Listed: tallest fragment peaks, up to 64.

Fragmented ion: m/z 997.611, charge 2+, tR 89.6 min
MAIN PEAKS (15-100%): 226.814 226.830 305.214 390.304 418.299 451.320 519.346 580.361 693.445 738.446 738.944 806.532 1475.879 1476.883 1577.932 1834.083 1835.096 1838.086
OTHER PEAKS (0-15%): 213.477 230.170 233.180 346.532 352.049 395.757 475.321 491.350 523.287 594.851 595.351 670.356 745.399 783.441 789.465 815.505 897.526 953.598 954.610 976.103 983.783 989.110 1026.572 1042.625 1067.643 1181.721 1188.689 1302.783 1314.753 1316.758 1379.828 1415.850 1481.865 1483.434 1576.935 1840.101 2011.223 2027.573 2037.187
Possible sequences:
1) (tmtpro)-ITPPTLNFLIEK(tmtpro)	0.99
Matched intensity: 54%
Bonds covered: 8 of 11
Source protein: Cell division inhibitor SULA (sulA, Q6ML18)
Location: 332-343
Taxon: Bdellovibrio bacteriovorus
Neutral mass: 1993.207 Da
Peak annotations:
mz,ion
519.35,b(2)
418.30,b(1)
451.32,y(1)
580.36,y(2)
738.94,y(10)^2 iso1
390.30,a(1)
693.45,y(3)
738.45,y(10)^2
1475.88,y(10)
806.53,y(4)
305.21,tag ion
1067.64,y(6)
523.29,PPTLN internal
1188.69,b(8)
1576.94,y(11)
953.60,y(5)
491.35,a(2)
670.36,PPTLNF internal

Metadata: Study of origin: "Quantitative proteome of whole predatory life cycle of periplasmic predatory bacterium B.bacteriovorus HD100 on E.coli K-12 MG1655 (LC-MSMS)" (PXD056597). Source organism: Bdellovibrio bacteriovorus HD100. Sample details: strain: HD100 and K-12 MG1655; material: cell pellet; genotype: wild type; medium: Ca/HEPES buffer. Digestion enzyme: trypsin. Recorded on Orbitrap Fusion Lumos.